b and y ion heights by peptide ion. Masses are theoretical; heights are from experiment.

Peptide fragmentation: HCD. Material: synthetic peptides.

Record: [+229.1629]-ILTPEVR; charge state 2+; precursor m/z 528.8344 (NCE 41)
#1 m/z: 175.12 i: 59 label: y1
#2 m/z: 274.19 i: 100 label: y2
#3 m/z: 343.25 i: 41 label: b1
#4 m/z: 456.34 i: 39 label: b2
#5 m/z: 500.28 i: 15 label: y4
#6 m/z: 557.39 i: 60 label: b3
#7 m/z: 601.33 i: 7 label: y5
#8 m/z: 654.44 i: 1 label: b4
#9 m/z: 714.41 i: 19 label: y6
#10 m/z: 783.48 i: 36 label: b5

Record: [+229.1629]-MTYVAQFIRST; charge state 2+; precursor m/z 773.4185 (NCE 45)
#1 m/z: 104.05 i: 2 label: imm(M)
#2 m/z: 120.07 i: 5 label: y1
#3 m/z: 207.10 i: 5 label: y2
#4 m/z: 361.21 i: 66 label: b1
#5 m/z: 363.20 i: 14 label: y3
#6 m/z: 461.26 i: 4 label: y8(2+)
#7 m/z: 462.26 i: 70 label: b2
#8 m/z: 476.28 i: 8 label: y4
#9 m/z: 623.35 i: 6 label: y5
#10 m/z: 625.32 i: 100 label: b3
#11 m/z: 724.39 i: 82 label: b4
#12 m/z: 751.41 i: 5 label: y6
#13 m/z: 795.43 i: 57 label: b5
#14 m/z: 822.45 i: 9 label: y7
#15 m/z: 921.52 i: 4 label: y8
#16 m/z: 923.49 i: 28 label: b6
#17 m/z: 1070.55 i: 4 label: b7
#18 m/z: 1084.58 i: 8 label: y9
#19 m/z: 1185.63 i: 6 label: y10

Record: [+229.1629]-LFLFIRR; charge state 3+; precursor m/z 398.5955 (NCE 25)
#1 m/z: 166.11 i: 2 label: y2(2+)
#2 m/z: 175.12 i: 73 label: y1
#3 m/z: 222.66 i: 9 label: y3(2+)
#4 m/z: 296.19 i: 14 label: y4(2+)
#5 m/z: 331.22 i: 11 label: y2
#6 m/z: 343.25 i: 30 label: b1
#7 m/z: 352.73 i: 5 label: y5(2+)
#8 m/z: 426.27 i: 19 label: y6(2+)
#9 m/z: 444.30 i: 17 label: y3
#10 m/z: 490.32 i: 100 label: b2
#11 m/z: 510.33 i: 60 label: b6(2+)
#12 m/z: 591.37 i: 14 label: y4
#13 m/z: 603.41 i: 80 label: b3
#14 m/z: 704.46 i: 3 label: y5
#15 m/z: 750.48 i: 27 label: b4
#16 m/z: 851.53 i: 2 label: y6
#17 m/z: 863.56 i: 7 label: b5

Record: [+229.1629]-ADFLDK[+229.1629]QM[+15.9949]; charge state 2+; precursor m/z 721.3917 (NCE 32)
#1 m/z: 166.05 i: 3 label: y1
#2 m/z: 301.21 i: 15 label: b1
#3 m/z: 416.23 i: 63 label: b2
#4 m/z: 563.30 i: 15 label: b3
#5 m/z: 574.84 i: 28 label: b6(2+)
#6 m/z: 638.87 i: 61 label: b7(2+)
#7 m/z: 651.37 i: 27 label: y3
#8 m/z: 676.39 i: 25 label: b4
#9 m/z: 766.40 i: 6 label: y4
#10 m/z: 791.41 i: 100 label: b5
#11 m/z: 879.48 i: 5 label: y5
#12 m/z: 1026.55 i: 15 label: y6
#13 m/z: 1141.58 i: 7 label: y7

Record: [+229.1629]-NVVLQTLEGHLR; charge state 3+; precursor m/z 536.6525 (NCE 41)
#1 m/z: 175.12 i: 26 label: y1
#2 m/z: 213.13 i: 2 label: y3(2+)
#3 m/z: 241.65 i: 3 label: y4(2+)
#4 m/z: 288.20 i: 9 label: y2
#5 m/z: 344.21 i: 31 label: b1
#6 m/z: 362.71 i: 2 label: y6(2+)
#7 m/z: 425.26 i: 3 label: y3
#8 m/z: 443.28 i: 100 label: b2
#9 m/z: 482.28 i: 34 label: y4
#10 m/z: 542.35 i: 92 label: b3
#11 m/z: 611.33 i: 35 label: y5
#12 m/z: 655.43 i: 32 label: b4
#13 m/z: 724.41 i: 21 label: y6
#14 m/z: 783.49 i: 10 label: b5
#15 m/z: 825.46 i: 22 label: y7
#16 m/z: 884.54 i: 3 label: b6
#17 m/z: 953.52 i: 8 label: y8
#18 m/z: 1066.60 i: 3 label: y9

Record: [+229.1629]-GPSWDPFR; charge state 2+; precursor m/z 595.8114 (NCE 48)
#1 m/z: 175.12 i: 81 label: y1
#2 m/z: 287.19 i: 22 label: b1
#3 m/z: 322.19 i: 7 label: y2
#4 m/z: 384.24 i: 2 label: b2
#5 m/z: 419.24 i: 100 label: y3
#6 m/z: 471.28 i: 17 label: b3
#7 m/z: 657.36 i: 4 label: b4
#8 m/z: 772.38 i: 18 label: b5

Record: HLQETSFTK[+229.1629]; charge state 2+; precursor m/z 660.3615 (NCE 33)
#1 m/z: 251.15 i: 100 label: b2
#2 m/z: 376.28 i: 40 label: y1
#3 m/z: 379.21 i: 10 label: b3
#4 m/z: 477.32 i: 29 label: y2
#5 m/z: 508.25 i: 15 label: b4
#6 m/z: 624.39 i: 13 label: y3
#7 m/z: 711.42 i: 22 label: y4
#8 m/z: 812.47 i: 31 label: y5
#9 m/z: 941.51 i: 27 label: y6
#10 m/z: 1069.57 i: 96 label: y7
#11 m/z: 1182.66 i: 25 label: y8

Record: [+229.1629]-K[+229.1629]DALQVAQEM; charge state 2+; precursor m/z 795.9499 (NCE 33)
#1 m/z: 150.06 i: 10 label: y1
#2 m/z: 279.10 i: 4 label: y2
#3 m/z: 407.16 i: 3 label: y3
#4 m/z: 478.20 i: 1 label: y4
#5 m/z: 507.82 i: 100 label: b5(2+)
#6 m/z: 557.36 i: 65 label: b6(2+)
#7 m/z: 587.43 i: 3 label: b1
#8 m/z: 592.87 i: 59 label: b7(2+)
#9 m/z: 656.90 i: 39 label: b8(2+)
#10 m/z: 702.46 i: 8 label: b2
#11 m/z: 721.42 i: 21 label: b9(2+)
#12 m/z: 773.49 i: 4 label: b3
#13 m/z: 886.58 i: 6 label: b4
#14 m/z: 1014.63 i: 12 label: b5
#15 m/z: 1113.70 i: 7 label: b6
#16 m/z: 1184.74 i: 7 label: b7
#17 m/z: 1312.80 i: 1 label: b8

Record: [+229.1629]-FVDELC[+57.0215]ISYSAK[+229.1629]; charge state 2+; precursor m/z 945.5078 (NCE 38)
#1 m/z: 376.28 i: 67 label: y1
#2 m/z: 377.24 i: 84 label: b1
#3 m/z: 447.31 i: 38 label: y2
#4 m/z: 476.31 i: 33 label: b2
#5 m/z: 534.34 i: 45 label: y3
#6 m/z: 591.33 i: 100 label: b3
#7 m/z: 697.41 i: 24 label: y4
#8 m/z: 720.38 i: 60 label: b4
#9 m/z: 784.44 i: 46 label: y5
#10 m/z: 833.46 i: 30 label: b5
#11 m/z: 897.52 i: 14 label: y6
#12 m/z: 993.49 i: 35 label: b6
#13 m/z: 1057.55 i: 17 label: y7
#14 m/z: 1106.58 i: 14 label: b7
#15 m/z: 1170.64 i: 9 label: y8
#16 m/z: 1193.61 i: 10 label: b8
#17 m/z: 1299.68 i: 9 label: y9
#18 m/z: 1356.67 i: 3 label: b9
#19 m/z: 1414.71 i: 8 label: y10
#20 m/z: 1443.70 i: 3 label: b10
#21 m/z: 1513.78 i: 5 label: y11
#22 m/z: 1514.74 i: 3 label: b11

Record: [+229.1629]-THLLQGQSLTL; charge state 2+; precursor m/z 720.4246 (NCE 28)
#1 m/z: 233.15 i: 21 label: y2
#2 m/z: 331.22 i: 2 label: b1
#3 m/z: 346.23 i: 2 label: y3
#4 m/z: 411.76 i: 16 label: b5(2+)
#5 m/z: 433.27 i: 2 label: y4
#6 m/z: 440.27 i: 10 label: b6(2+)
#7 m/z: 468.28 i: 9 label: b2
#8 m/z: 504.30 i: 60 label: b7(2+)
#9 m/z: 547.81 i: 100 label: b8(2+)
#10 m/z: 581.36 i: 26 label: b3
#11 m/z: 604.35 i: 26 label: b9(2+)
#12 m/z: 618.35 i: 2 label: y6
#13 m/z: 654.88 i: 43 label: b10(2+)
#14 m/z: 694.44 i: 24 label: b4
#15 m/z: 746.40 i: 3 label: y7
#16 m/z: 822.50 i: 22 label: b5
#17 m/z: 859.49 i: 1 label: y8
#18 m/z: 879.52 i: 7 label: b6
#19 m/z: 1007.58 i: 11 label: b7
#20 m/z: 1094.62 i: 4 label: b8
#21 m/z: 1207.70 i: 4 label: b9

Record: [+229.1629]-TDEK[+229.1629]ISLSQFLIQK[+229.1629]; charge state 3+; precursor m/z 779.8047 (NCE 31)
#1 m/z: 309.21 i: 1 label: y3(2+)
#2 m/z: 331.22 i: 8 label: b1
#3 m/z: 376.28 i: 57 label: y1
#4 m/z: 446.24 i: 36 label: b2
#5 m/z: 466.78 i: 19 label: b4(2+)
#6 m/z: 504.33 i: 78 label: y2
#7 m/z: 523.32 i: 22 label: b5(2+)
#8 m/z: 566.83 i: 50 label: b6(2+)
#9 m/z: 575.29 i: 10 label: b3
#10 m/z: 617.42 i: 65 label: y3
#11 m/z: 623.38 i: 31 label: b7(2+)
#12 m/z: 666.89 i: 45 label: b8(2+)
#13 m/z: 730.92 i: 100 label: b9(2+)

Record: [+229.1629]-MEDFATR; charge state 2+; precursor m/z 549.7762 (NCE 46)
#1 m/z: 175.12 i: 56 label: y1
#2 m/z: 276.17 i: 7 label: y2
#3 m/z: 347.20 i: 6 label: y3
#4 m/z: 361.21 i: 15 label: b1
#5 m/z: 490.25 i: 17 label: b2
#6 m/z: 494.27 i: 47 label: y4
#7 m/z: 605.28 i: 100 label: b3
#8 m/z: 609.30 i: 7 label: y5
#9 m/z: 738.34 i: 3 label: y6
#10 m/z: 752.35 i: 18 label: b4
#11 m/z: 823.39 i: 4 label: b5